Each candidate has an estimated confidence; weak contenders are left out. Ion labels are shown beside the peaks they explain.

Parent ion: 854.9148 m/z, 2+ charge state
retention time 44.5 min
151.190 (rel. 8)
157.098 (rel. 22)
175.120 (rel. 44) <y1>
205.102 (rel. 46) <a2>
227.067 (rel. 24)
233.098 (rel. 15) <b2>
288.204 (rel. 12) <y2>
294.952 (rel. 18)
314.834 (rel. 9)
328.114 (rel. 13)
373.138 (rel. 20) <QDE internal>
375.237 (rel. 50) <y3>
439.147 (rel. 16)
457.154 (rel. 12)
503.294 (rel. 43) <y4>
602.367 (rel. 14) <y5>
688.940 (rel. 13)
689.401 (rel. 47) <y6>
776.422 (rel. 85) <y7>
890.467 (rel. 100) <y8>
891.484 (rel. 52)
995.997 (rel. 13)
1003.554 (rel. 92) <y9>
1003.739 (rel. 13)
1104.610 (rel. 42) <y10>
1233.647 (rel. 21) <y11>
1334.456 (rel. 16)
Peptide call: TMQDETLNSSVQSIR
Confidence: almost certain, 99%
PTMs: none | Monoisotopic mass: 1707.8098 Da | Precursor mass error: +3.1 ppm | Share of listed intensity explained: 73% | Protein match: ETS-related transcription factor Elf-1 (ELF1, P32519) | Protein positions: 405-419 | Residues whose order the peaks leave open: T1-M2, Q3-D4

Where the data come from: The sample analysed here came from Homo sapiens. Spectra were acquired by HCD fragmentation.